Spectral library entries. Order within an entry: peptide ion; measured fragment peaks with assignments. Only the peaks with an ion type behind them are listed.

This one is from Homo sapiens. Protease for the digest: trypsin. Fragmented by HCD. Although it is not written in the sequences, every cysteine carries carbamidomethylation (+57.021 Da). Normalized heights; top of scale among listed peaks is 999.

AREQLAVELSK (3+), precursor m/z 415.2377
129.102[200] [y1-H2O]
130.086[77] [y1-NH3]
143.118[105] [internal-AV-CO]
147.113[163] [y1]
157.133[194] [internal-LA-CO]
171.112[95] [internal-AV]
173.128[413] [internal-LS-CO]
185.128[68] [internal-LA]
201.123[258] [internal-LS]
211.119[76] [b2-NH3]
215.138[318] [internal-EL-CO]
216.133[99] [y2-H2O]
228.147[49] [b2]
234.144[385] [y2]
243.132[186] [internal-EL]
288.173[48] [y5++]
291.155[45] [b5-NH3++]
299.669[39] [b5++]
300.154[135] [internal-AVE]
342.202[53] [internal-VEL]
347.228[299] [y3]
357.186[94] [b3]
457.248[137] [a4]
458.259[229] [y4-H2O]
476.270[440] [y4]
485.246[999] [b4]
570.335[300] [a5]
575.339[747] [y5]
581.305[64] [b5-NH3]
598.329[561] [b5]
641.370[95] [a6]
646.375[488] [y6]
652.339[122] [b6-NH3]
669.366[334] [b6]
759.457[38] [y7]
Est. probability: 0.99

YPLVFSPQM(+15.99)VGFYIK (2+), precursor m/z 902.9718
129.102[114] [y1-H2O]
130.086[78] [y1-NH3]
136.075[523] [Imm-Y]
147.113[250] [y1]
183.149[604] [internal-PL-CO]
211.144[999] [internal-PL]
226.119[77] [internal-PQ]
233.128[488] [a2]
260.197[135] [y2]
261.123[894] [b2]
310.212[584] [internal-PLV]
373.152[64] [internal-PQM(+15.99)]
374.207[821] [b3]
423.260[98] [y3]
445.281[493] [a4]
473.276[505] [b4]
549.786[224] [y9++]
592.348[111] [a5]
620.347[112] [b5]
627.354[270] [y5]
726.421[208] [y6]
1034.565[479] [y9-CH4SO]
1098.557[450] [y9]
1121.593[401] [y10-CH4SO]
1185.606[494] [y10]
1268.668[683] [y11-CH4SO]
1332.659[733] [y11]
1367.728[139] [y12-CH4SO]
1431.743[220] [y12]
1432.745[236] [y12 isotope]
1480.825[95] [y13-CH4SO]
Est. probability: 0.99

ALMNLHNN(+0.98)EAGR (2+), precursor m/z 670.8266
110.073[74] [Imm-H]
157.134[282] [a2]
158.093[21] [y1-NH3]
175.120[64] [y1]
185.129[292] [b2]
215.115[16] [y2-NH3]
232.142[55] [y2]
246.092[184] [internal-MN]
303.178[163] [y3]
316.173[79] [b3]
359.175[87] [internal-LMN]
367.137[17] [internal-HNN(+0.98)]
399.680[246] [y7++]
430.214[170] [b4]
432.222[264] [y4]
456.224[96] [y8++]
504.730[22] [y9-NH3++]
513.244[172] [y9++]
526.274[24] [b5-NH3]
543.301[90] [b5]
547.250[128] [y5]
569.765[16] [y10-H2O++]
570.251[140] [y10-NH3++]
578.766[482] [y10++]
626.793[20] [y11-NH3++]
635.306[147] [y11++]
644.270[61] [y6-NH3]
652.359[60] [a6]
661.293[578] [y6]
661.820[56] [p-H2O++]
662.308[415] [p-NH3++]
680.354[81] [b6]
781.330[55] [y7-NH3]
794.405[21] [b7]
798.352[999] [y7]
894.414[19] [y8-NH3]
909.428[26] [b8]
911.437[300] [y8]
1008.456[73] [y9-NH3]
1025.481[337] [y9]
1038.464[17] [b9]
1156.520[246] [y10]
Est. probability: 0.99

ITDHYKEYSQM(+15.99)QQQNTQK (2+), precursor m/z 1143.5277
110.072[339] [Imm-H]
129.102[238] [y1-H2O]
225.097[162] [internal-DH-CO]
230.113[134] [internal-TQ]
253.092[154] [internal-DH]
257.160[180] [y2-H2O]
258.145[151] [y2-NH3]
273.134[109] [internal-HY-CO]
275.171[112] [y2]
301.129[196] [internal-HY]
354.139[160] [internal-TDH]
376.218[344] [y3]
439.229[610] [a4]
467.224[684] [b4]
490.262[384] [y4]
517.201[148] [internal-TDHY]
601.295[135] [y5-NH3]
602.293[657] [a5]
618.321[294] [y5]
630.287[915] [b5]
729.357[148] [y6-NH3]
746.380[181] [y6]
758.383[318] [b6]
869.414[460] [b7-H2O]
874.434[107] [y7]
887.428[232] [b7]
946.947[207] [y15-CH4SO++]
957.473[223] [y8-CH4SO]
978.945[159] [y15++]
1021.469[133] [y8]
1022.487[115] [a8]
1050.489[386] [b8]
1111.526[999] [p-CH4SO++]
1134.514[165] [p-H2O++]
1135.013[261] [p-NH3++]
1137.515[152] [b9]
1172.566[265] [y10-CH4SO]
1236.561[233] [y10]
1247.562[112] [b10-H2O]
1265.574[209] [b10]
1335.626[253] [y11-CH4SO]
1399.632[149] [y11]
1464.668[344] [y12-CH4SO]
1528.666[134] [y12]
1592.764[249] [y13-CH4SO]
1604.728[110] [b13-CH4SO]
1656.760[149] [y13]
1755.829[132] [y14-CH4SO]
Est. probability: 0.99